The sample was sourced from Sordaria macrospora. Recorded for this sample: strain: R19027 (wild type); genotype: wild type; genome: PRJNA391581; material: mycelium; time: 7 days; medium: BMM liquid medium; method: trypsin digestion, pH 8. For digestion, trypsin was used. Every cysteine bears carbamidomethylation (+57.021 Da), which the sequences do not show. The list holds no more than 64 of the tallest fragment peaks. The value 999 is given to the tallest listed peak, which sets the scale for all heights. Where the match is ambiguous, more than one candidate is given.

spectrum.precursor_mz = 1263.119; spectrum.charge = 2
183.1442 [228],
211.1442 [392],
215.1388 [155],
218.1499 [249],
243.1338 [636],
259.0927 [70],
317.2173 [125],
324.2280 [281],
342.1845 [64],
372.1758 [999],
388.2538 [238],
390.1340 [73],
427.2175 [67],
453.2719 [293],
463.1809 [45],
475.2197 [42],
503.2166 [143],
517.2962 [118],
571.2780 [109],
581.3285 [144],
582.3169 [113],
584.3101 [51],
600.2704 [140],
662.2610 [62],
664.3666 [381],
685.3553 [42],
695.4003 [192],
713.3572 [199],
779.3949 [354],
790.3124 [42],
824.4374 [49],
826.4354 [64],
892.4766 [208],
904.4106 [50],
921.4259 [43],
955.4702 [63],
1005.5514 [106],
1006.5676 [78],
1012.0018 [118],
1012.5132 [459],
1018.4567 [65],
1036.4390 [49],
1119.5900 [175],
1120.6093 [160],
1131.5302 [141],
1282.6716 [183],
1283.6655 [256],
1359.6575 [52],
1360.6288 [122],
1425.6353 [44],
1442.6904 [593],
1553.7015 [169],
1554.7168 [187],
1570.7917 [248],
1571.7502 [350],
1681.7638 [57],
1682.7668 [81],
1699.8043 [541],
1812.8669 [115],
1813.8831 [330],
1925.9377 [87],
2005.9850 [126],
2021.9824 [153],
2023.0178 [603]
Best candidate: IEEMPLLEQCYNLLDFEAVAK (near certain, 99%)
Mods: only the fixed ones | Theoretical neutral mass: 2524.2229 Da | Explained intensity: 73% | Bonds covered: 18 of 20 | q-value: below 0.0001 | Organism: Sordaria macrospora | Observed mass: 2524.223 Da | Residues whose order the peaks leave open: I1-E2, A20-K21
What each peak is:
211.14	int PL
215.14	a2
218.15	y2
243.13	b2
259.09	int EE
317.22	y3
324.23	int PLL
342.18	int MPL
372.18	b3
388.25	y4
390.13	int EEM
453.27	int PLLE
463.18	int DFEA
475.22	a4
503.22	b4
517.30	y5
581.33	int PLLEQ
600.27	b5
664.37	y6
685.36	a6
713.36	b6
779.39	y7
826.44	b7
892.48	y8
955.47	b8
1005.55	y9
1012.00	y17²⁺
1119.59	y10
1282.67	y11
1283.67	y11 iso1
1442.69	y12
1553.70	y13-NH3
1554.72	y13-NH3 iso1
1681.76	y14-H2O
1682.77	y14-NH3
1699.80	y14
1812.87	y15
1925.94	y16
2005.99	y17-NH3
2023.02	y17